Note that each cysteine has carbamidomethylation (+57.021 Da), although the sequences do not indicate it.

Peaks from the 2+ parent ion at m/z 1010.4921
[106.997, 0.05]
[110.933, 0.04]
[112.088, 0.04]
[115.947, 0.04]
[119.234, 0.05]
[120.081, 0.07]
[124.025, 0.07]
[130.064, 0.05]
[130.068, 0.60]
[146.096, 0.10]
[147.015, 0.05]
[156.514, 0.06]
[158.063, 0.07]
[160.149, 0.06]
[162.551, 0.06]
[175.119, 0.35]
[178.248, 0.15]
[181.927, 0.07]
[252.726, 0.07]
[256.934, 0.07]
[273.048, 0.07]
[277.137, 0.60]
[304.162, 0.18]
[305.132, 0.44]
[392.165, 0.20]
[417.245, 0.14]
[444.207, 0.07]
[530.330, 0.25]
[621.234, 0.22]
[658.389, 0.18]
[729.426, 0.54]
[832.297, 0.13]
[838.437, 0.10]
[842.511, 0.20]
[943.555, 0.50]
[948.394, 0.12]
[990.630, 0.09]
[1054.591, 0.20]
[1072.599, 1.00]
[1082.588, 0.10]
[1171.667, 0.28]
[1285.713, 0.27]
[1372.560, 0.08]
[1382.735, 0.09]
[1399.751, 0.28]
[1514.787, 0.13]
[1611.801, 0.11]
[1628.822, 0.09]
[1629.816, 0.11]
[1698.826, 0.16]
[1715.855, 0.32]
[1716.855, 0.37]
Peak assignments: 175.119 = y1; 304.162 = y2; 417.245 = y3; 530.330 = y4; 658.389 = y5; 729.426 = y6; 842.511 = y7; 943.555 = y8; 1072.599 = y9; 1171.667 = y10; 1285.713 = y11; 1399.751 = y12; 1514.787 = y13; 1628.822 = y14; 1715.855 = y15; 158.063 = b1; 305.132 = b2; 392.165 = b3; 621.234 = b5; 948.394 = b8; 1054.591 = y9-18; 1382.735 = y12-17; 1611.801 = y14-17; 832.297 = b7-17; 1698.826 = b15-18; 130.068 = a1; 277.137 = a2; 444.207 = int(NVET); 112.088 = imm(R-17); 120.081 = imm(F); 1629.816 = y14+i; 1716.855 = y15+i
Interpretation: (+26)-MFSNDNNVETLAQLIER
Posterior probability: 0.45
Runners-up: (+26)-MFSNDNNVETLAQIIER - 0.45; something unlisted - 0.10
Mass alone cannot separate the I and L versions.

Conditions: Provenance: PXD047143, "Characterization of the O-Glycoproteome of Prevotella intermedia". Sampled organism(s): Prevotella intermedia ATCC 25611 = DSM 20706. Conditions of this sample: strain: ATCC 25611. The proteins underwent trypsin digestion. The instrument was Orbitrap Fusion Lumos.